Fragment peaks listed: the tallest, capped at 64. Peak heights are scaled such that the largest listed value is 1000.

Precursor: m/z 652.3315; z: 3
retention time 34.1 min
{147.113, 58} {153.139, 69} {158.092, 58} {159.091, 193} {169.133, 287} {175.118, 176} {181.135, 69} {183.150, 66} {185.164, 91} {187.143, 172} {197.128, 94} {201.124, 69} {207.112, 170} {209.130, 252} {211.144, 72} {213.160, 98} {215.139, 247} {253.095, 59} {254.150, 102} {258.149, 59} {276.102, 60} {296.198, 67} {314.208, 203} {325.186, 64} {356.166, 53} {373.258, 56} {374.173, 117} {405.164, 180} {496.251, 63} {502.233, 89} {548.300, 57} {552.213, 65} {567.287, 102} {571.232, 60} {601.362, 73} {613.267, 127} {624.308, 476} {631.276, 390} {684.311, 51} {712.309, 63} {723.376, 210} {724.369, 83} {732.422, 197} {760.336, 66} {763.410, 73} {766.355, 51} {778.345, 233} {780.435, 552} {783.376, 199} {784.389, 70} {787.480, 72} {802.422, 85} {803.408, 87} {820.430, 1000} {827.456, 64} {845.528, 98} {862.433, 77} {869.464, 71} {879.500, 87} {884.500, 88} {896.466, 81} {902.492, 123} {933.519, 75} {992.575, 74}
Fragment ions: y8 820.430; y6 624.308; b5 631.276; int(PV-CO) 169.133; b2-H2O 209.130; b6 778.345; y7 723.376; y1 175.118; b5-H2O 613.267; b3 374.173; int(PVG) 254.150; y5 567.287; int(PV) 197.128; b4 502.233; y8-NH3 803.408; y8-H2O 802.422; y9 933.519; int(LP) 211.144; b6-H2O 760.336; int(LP-CO) 183.150; int(M[Oxidation]QEF) 552.213; int(PVGA) 325.186; y4 496.251; int(M[Oxidation]Q) 276.102; y1-NH3 158.092; b3-H2O 356.166
Best hit: [Acetyl]-LAM[Oxidation]QEFMILPVGASSFR (strong)
Modified residues: acetylation on the N-terminus and oxidation on M3; Elemental formula: C88H139N21O25S2; Theoretical neutral mass: 1953.9692 Da; Mass error: +1.8 ppm; Bonds covered: 11 of 16; Order not fixed by the main ion series: L1-M3, M7-I8, S14-F16

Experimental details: Source species: Mus musculus. Experimental condition: strain: C57BL/6J; material: retina; extract: global proteome (no glycan enrichment). Enzyme used for proteolysis: trypsin. Note that the data were acquired on LTQ Orbitrap Velos with HCD fragmentation.